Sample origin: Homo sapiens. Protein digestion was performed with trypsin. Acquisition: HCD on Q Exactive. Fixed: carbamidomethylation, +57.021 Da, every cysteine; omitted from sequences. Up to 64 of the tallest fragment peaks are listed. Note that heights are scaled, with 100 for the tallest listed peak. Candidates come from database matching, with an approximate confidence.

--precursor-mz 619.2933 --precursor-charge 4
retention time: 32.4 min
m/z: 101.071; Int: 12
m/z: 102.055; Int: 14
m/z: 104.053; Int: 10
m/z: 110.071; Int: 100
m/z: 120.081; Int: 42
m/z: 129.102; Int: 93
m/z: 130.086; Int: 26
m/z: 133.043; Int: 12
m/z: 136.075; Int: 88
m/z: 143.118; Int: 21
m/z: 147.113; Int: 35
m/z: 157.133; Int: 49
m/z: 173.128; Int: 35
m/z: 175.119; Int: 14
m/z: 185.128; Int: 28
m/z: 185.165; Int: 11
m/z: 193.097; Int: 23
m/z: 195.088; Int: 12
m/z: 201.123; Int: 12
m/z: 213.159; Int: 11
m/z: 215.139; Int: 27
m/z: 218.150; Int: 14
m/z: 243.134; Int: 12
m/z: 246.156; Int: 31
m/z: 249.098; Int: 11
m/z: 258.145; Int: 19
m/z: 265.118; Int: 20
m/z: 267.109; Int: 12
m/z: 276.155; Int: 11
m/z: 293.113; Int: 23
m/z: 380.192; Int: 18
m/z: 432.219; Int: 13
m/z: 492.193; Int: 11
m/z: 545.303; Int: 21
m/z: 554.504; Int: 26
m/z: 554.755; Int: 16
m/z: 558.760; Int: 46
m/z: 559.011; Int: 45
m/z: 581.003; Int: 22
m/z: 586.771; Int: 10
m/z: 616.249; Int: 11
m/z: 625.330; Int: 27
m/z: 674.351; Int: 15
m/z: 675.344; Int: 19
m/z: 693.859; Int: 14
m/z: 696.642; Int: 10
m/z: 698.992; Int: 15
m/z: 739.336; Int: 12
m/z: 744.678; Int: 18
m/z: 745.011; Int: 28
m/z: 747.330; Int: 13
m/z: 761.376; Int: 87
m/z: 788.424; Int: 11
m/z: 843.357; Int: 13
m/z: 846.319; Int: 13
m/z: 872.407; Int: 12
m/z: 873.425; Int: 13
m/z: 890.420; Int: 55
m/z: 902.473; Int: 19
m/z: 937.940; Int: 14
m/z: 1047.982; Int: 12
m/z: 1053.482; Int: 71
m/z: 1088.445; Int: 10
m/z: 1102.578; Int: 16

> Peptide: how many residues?
20 residues long.

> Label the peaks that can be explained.
110.071: imm(H)
129.102: y1-H2O
136.075: imm(Y)
558.760: y18++++
559.011: y18++++ 13C
120.081: imm(F)
147.113: y1
745.011: y18+++ 13C
625.330: y10++
215.139: a2
130.086: y1-NH3
258.145: y2-H2O
902.473: y7
675.344: y5
744.678: y18+++
380.192: b3
1102.578: y9
698.992: y17+++
693.859: y11++
102.055: imm(E)
937.940: y15++
843.357: b7
873.425: y14++
243.134: b2
1047.982: y17++
788.424: y6
276.155: y2
1088.445: b9
104.053: imm(M)

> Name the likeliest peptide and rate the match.
  IEHGYENMNHFTVNLNREEK (confidence 99%)
Apparently also in the isolation window: ALYESELADAR (2+), giving y1 175.119, b2 185.128, y2 246.156, y4 432.219, y5 545.303, y7 761.376, y8 890.420, y9 1053.482